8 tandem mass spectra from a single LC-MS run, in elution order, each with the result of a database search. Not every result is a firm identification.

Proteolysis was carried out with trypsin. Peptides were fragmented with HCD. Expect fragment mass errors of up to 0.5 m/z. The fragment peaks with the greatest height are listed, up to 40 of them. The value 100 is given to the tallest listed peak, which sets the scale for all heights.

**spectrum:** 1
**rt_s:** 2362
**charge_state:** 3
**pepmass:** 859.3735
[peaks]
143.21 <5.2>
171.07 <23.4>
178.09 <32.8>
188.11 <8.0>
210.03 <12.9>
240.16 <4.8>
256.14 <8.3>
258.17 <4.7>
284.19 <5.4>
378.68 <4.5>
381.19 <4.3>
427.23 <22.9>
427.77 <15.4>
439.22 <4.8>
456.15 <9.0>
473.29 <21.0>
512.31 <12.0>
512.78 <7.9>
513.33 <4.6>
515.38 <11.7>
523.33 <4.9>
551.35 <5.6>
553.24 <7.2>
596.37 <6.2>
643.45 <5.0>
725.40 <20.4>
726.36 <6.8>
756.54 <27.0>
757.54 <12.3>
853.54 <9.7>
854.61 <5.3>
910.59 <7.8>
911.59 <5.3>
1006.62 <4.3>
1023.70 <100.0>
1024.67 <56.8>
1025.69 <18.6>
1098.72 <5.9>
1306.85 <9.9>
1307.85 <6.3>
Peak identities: 473.29 y4 | 643.45 y6 +GL | 756.54 y7 +P[+15.9949] | 378.68 y7^2 | 853.54 y8 +P | 427.23 y8^2 | 910.59 y9 +G | 1023.70 y10 +P[+15.9949] | 512.31 y10^2 | 1306.85 y13 +P[+15.9949]GL | 553.24 b5 | 725.40 b7 +GD | 1006.62 y10-17 | 456.15 y9^2 or y4-17 | 726.36 b7+i | 757.54 y7+i | 854.61 y8+i | 911.59 y9+i | 1024.67 y10+i | 1307.85 y13+i
Call: GDNHEGDP[+15.9949]GC[+57.0215]AGSP[+15.9949]GLP[+15.9949]GPP[+15.9949]GLP[+15.9949]GQR (very low)

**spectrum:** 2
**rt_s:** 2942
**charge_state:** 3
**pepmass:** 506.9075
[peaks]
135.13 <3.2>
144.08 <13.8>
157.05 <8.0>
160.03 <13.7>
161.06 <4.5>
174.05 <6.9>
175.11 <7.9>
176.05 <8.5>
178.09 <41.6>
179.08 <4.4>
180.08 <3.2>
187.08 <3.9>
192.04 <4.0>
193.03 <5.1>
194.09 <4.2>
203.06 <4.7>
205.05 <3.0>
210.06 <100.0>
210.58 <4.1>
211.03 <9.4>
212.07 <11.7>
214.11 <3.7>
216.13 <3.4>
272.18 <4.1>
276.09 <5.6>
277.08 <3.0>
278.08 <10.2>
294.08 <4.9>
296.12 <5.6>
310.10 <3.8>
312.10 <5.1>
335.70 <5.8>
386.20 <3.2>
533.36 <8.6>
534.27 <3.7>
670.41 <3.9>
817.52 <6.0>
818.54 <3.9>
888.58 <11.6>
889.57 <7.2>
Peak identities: 272.18 y2 +PR | 386.20 y3 +N | 533.36 y4 +F | 670.41 y5 +H | 335.70 y5^2 | 817.52 y6 +F | 888.58 y7 +A | 203.06 b2 +SD | 210.06 b4^2 +TN | 157.05 y1-18 | 276.09 a3 | 534.27 y4+i | 818.54 y6+i | 889.57 y7+i
Call: SDTNNVAFHFNPR (fairly high)
Modified residues: none
Molecular formula: C66H95N21O21
Theoretical neutral mass: 1517.7011 Da
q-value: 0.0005
Order not shown by the fragments: S1-D2, T3-N4, N5-V6, P12-R13

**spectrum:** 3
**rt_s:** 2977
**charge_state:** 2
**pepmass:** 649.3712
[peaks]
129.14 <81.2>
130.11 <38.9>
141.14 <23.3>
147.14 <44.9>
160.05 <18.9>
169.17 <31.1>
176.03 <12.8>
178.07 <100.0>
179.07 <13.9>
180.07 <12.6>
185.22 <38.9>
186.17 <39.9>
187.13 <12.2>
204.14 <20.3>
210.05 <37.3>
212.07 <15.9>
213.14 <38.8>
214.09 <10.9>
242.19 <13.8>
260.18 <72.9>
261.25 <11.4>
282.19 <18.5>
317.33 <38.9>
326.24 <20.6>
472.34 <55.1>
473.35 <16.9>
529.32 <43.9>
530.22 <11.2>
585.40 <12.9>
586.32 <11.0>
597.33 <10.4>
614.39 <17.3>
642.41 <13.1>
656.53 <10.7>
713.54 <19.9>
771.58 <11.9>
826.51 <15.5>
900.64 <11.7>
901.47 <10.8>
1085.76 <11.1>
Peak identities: 147.14 y1 +K | 260.18 y2 +L | 472.34 y4 +PD | 585.40 y5 +L | 656.53 y6 +A | 771.58 y7 +D | 900.64 y8 +E | 1085.76 y9 +K[+57.0215] | 213.14 b2 +VL | 642.41 b5 +K[+57.0215]ED | 713.54 b6 +A | 826.51 b7 +L | 129.14 y1-18 | 242.19 y2-18 | 185.22 a2 | 614.39 a5 | 473.35 y4+i
Call: VLK[+57.0215]EDALPDLK (low) / VLKE[+57.0215]DALPDLK (very low) / VLKED[+57.0215]ALPDLK (very low)
The doubt is over which residue is modified.

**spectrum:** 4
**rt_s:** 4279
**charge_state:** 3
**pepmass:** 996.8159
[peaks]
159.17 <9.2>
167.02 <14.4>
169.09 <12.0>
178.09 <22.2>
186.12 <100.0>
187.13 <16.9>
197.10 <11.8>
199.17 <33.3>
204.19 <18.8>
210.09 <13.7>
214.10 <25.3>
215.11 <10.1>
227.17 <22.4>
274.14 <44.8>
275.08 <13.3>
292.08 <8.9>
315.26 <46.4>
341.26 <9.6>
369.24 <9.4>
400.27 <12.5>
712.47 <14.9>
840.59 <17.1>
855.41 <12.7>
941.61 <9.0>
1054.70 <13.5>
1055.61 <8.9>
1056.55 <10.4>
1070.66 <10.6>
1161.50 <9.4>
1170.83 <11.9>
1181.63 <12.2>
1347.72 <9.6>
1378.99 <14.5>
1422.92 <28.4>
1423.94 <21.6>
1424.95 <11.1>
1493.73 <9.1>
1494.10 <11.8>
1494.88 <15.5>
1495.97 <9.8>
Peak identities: 1181.63 y30^2 | 167.02 b2-18 | 1347.72 b35-18^2 | 712.47 y7-17 or y26^3
Call: SPVRAGGGGGGGGGGGGAGGGDGPGGSRPPSRGGPQK via the M+2 peak (low)

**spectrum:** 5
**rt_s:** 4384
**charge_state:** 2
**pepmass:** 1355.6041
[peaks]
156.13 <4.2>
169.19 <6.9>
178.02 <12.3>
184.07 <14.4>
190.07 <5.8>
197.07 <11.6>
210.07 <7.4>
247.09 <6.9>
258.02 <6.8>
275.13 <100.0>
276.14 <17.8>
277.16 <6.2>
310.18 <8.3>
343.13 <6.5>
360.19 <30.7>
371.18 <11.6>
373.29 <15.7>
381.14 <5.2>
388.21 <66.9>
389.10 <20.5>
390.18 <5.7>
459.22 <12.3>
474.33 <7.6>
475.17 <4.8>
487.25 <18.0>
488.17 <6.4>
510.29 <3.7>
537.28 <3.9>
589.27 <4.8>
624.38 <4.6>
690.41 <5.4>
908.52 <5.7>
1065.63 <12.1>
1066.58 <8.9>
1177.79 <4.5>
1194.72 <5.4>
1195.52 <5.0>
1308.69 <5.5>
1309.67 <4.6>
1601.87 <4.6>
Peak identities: 373.29 y3 +PEK | 474.33 y4 +T | 589.27 y5 +D | 690.41 y6 +T | 1065.63 y10 | 1194.72 y11 +E | 1308.69 y12 +N | 275.13 b2 +[+57.0215]-C[+57.0215]G | 388.21 b3 +L | 487.25 b4 +V | 371.18 b3-17 | 190.07 a1 | 247.09 a2 | 360.19 a3 | 459.22 a4 | 389.10 b3+i | 488.17 b4+i | 1066.58 y10+i | 1309.67 y12+i
Call: [+57.0215]-C[+57.0215]GLVPVLAENYENEGTGC[+57.0215]TDTPEK (low)

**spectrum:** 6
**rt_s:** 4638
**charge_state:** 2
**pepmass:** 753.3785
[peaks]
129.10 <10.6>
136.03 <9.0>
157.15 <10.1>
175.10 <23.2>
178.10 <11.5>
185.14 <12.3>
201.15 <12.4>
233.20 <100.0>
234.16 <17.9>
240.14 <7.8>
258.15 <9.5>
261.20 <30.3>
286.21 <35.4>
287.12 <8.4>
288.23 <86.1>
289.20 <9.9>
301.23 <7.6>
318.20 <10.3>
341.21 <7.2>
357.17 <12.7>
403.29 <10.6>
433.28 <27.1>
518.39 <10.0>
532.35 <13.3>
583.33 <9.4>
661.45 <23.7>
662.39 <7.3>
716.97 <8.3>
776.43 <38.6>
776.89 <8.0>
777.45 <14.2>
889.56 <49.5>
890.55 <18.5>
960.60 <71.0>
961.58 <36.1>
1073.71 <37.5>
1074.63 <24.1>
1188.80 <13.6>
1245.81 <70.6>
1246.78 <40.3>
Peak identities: 175.10 y1 +R | 288.23 y2 +L | 403.29 y3 +D | 532.35 y4 +E | 661.45 y5 +E | 776.43 y6 +D | 889.56 y7 +L | 960.60 y8 +A | 1073.71 y9 +I | 1188.80 y10 +D | 1245.81 y11 +G | 261.20 b2 +FL | 318.20 b3 +G | 433.28 b4 +D | 157.15 y1-18 | 301.23 b3-17 | 233.20 a2 | 518.39 a5 | 662.39 y5+i | 890.55 y7+i | 961.58 y8+i | 1074.63 y9+i | 1246.78 y11+i
Call: FLGDIALDEEDLR (high)
Modified residues: none
Molecular formula: C66H104N16O24
Theoretical neutral mass: 1504.7409 Da
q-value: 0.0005
Order not shown by the fragments: F1-L2

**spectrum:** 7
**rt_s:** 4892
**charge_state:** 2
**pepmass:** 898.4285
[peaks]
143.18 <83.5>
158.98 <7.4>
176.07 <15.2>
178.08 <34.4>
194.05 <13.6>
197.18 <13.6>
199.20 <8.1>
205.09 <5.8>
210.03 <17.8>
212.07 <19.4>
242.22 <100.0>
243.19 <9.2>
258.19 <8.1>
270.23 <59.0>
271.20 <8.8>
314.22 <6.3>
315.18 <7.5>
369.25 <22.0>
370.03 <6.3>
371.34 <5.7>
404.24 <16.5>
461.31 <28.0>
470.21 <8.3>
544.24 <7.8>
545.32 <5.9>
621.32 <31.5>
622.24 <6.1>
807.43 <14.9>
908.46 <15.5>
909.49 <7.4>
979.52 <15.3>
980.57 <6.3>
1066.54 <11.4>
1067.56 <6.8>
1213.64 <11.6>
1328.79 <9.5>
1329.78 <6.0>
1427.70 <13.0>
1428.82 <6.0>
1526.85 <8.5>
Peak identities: 404.24 y3 +PC[+57.0215]K | 461.31 y4 +G | 621.32 y5 +C[+57.0215] | 807.43 y6 +W | 908.46 y7 +T | 979.52 y8 +A | 1066.54 y9 +S | 1213.64 y10 +F | 1328.79 y11 +D | 1427.70 y12 +V | 1526.85 y13 +V | 270.23 b2 +[+57.0215]-LV | 369.25 b3 +V | 143.18 a1 | 242.22 a2 | 622.24 y5+i | 909.49 y7+i | 980.57 y8+i | 1067.56 y9+i | 1329.78 y11+i | 1428.82 y12+i
Call: [+57.0215]-LVVVDFSATWC[+57.0215]GPC[+57.0215]K (medium)

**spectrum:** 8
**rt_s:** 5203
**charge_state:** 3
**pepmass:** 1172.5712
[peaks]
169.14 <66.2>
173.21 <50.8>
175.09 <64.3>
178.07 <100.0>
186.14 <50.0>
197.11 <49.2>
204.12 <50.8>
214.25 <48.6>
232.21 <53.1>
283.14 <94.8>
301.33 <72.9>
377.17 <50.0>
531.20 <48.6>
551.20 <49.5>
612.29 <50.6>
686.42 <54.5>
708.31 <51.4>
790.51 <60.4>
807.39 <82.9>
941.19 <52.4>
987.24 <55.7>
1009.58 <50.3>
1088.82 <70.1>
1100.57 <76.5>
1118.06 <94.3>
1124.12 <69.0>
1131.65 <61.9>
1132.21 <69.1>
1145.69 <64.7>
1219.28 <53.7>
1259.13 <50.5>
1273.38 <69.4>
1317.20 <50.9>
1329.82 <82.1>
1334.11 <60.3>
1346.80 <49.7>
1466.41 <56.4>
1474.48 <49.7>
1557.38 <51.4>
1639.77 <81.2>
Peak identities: 175.09 y1 +R | 1131.65 y9 | 377.17 b3 +NM[+15.9949]D | 1100.57 b10
Call: NM[+15.9949]DPLNDNVATLLHQSSDRFVAELWKDVDR via the M+1 peak (low) / NM[+15.9949]DPLN[+0.9840]DNVATLLHQSSDRFVAELWKDVDR (very low) / NM[+15.9949]DPLNDN[+0.9840]VATLLHQSSDRFVAELWKDVDR (very low)
Deamidation and a 13C precursor both add about 1 Da.